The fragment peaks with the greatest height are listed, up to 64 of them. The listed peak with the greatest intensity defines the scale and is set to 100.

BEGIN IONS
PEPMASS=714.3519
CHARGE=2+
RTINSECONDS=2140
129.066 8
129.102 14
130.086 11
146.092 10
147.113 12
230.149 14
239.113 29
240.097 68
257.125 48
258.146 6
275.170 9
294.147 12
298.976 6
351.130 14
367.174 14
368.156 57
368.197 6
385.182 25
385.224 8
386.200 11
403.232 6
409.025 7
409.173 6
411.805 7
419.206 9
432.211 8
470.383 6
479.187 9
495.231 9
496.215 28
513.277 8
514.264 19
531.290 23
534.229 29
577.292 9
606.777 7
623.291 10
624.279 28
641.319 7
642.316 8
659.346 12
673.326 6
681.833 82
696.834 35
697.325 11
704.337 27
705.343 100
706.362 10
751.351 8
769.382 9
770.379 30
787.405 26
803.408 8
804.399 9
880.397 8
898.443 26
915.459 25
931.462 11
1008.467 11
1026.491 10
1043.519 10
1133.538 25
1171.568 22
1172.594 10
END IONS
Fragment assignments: y1 = 147.113, y2 = 275.170, y3 = 403.232, y4 = 531.290, y5 = 659.346, y6 = 787.405, y7 = 915.459, y8 = 1043.519, y9 = 1171.568, b2 = 257.125, b3 = 385.182, y1-H2O = 129.102, y1-NH3 = 130.086, y2-NH3 = 258.146, y3-NH3 = 386.200, y4-H2O = 513.277, y4-NH3 = 514.264, y5-NH3 = 642.316, y6-NH3 = 770.379, y7-NH3 = 898.443, y8-NH3 = 1026.491, b2-H2O = 239.113, b2-NH3 = 240.097, b3-H2O = 367.174, b3-NH3 = 368.156, b4-H2O = 495.231, b4-NH3 = 496.215, b5-H2O = 623.291, b5-NH3 = 624.279, b6-H2O = 751.351, b7-NH3 = 880.397, precursor-H2O 2+ = 705.343
Sequence: QQQQQQQQQQK
Posterior probability: 0.99
Other contenders: none close
Modifications: none; Elemental formula: C56H94N22O22; Calculated monoisotopic mass: 1426.6913 Da; Mass error: -1.4 ppm; Cleavages seen: 9 of 10; Precursor neutral mass: 1426.689 Da

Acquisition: This one is from Homo sapiens. The technique used to fragment the peptides was HCD.